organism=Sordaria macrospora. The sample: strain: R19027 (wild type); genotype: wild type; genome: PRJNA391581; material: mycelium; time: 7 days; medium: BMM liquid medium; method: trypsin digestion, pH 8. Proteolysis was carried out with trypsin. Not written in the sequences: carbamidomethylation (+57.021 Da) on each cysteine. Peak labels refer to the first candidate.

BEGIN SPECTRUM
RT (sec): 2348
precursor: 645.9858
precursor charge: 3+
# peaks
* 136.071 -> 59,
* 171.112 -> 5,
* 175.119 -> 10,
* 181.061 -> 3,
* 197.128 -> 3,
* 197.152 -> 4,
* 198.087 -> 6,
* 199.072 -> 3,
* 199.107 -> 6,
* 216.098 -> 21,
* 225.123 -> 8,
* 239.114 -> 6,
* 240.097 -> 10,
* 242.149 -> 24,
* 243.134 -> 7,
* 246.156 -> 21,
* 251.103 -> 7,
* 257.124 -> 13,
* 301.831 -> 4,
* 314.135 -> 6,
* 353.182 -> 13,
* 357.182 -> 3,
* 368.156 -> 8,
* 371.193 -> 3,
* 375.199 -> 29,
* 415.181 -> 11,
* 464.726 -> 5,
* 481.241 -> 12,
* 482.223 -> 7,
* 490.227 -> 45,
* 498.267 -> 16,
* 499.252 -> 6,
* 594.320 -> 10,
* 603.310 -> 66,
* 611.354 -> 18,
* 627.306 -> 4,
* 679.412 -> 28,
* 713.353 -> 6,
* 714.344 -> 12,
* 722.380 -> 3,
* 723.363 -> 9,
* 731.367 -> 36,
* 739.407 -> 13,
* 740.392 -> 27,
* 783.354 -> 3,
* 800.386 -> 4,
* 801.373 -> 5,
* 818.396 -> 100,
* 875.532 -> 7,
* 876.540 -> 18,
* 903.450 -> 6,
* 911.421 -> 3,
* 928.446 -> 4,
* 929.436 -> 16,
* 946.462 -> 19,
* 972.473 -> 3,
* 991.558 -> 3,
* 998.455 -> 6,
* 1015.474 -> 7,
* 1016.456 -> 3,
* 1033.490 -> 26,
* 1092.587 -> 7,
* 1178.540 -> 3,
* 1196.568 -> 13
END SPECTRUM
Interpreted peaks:
- 175.119: y1
- 198.087: int. SQ-H2O
- 216.098: int. SQ
- 225.123: b2-NH3
- 242.149: b2
- 243.134: int. LE
- 246.156: y2
- 251.103: int. YS
- 257.124: int. QQ
- 353.182: b3-NH3
- 371.193: int. QLE
- 375.199: y3
- 464.726: y8-H2O++
- 481.241: b4-NH3
- 490.227: y4
- 498.267: b4
- 499.252: int. QQLE
- 594.320: b5-NH3
- 603.310: y5
- 611.354: b5
- 713.353: y6-H2O
- 714.344: y6-NH3
- 722.380: b6-H2O
- 723.363: b6-NH3
- 731.367: y6
- 740.392: b6
- 800.386: y7-H2O
- 801.373: y7-NH3
- 818.396: y7
- 903.450: b7
- 928.446: y8-H2O
- 929.436: y8-NH3
- 946.462: y8
- 972.473: b8-H2O
- 1015.474: y9-H2O
- 1016.456: y9-NH3
- 1033.490: y9
- 1178.540: y10-H2O
Proposed peptide: LQQQLEYSQSQLDEAR
P(correct): 99%
Calculated monoisotopic mass: 1934.9334 Da
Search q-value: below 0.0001
Species: Sordaria macrospora
Neutral mass: 1934.936 Da
Residues whose order the peaks leave open: L1-Q2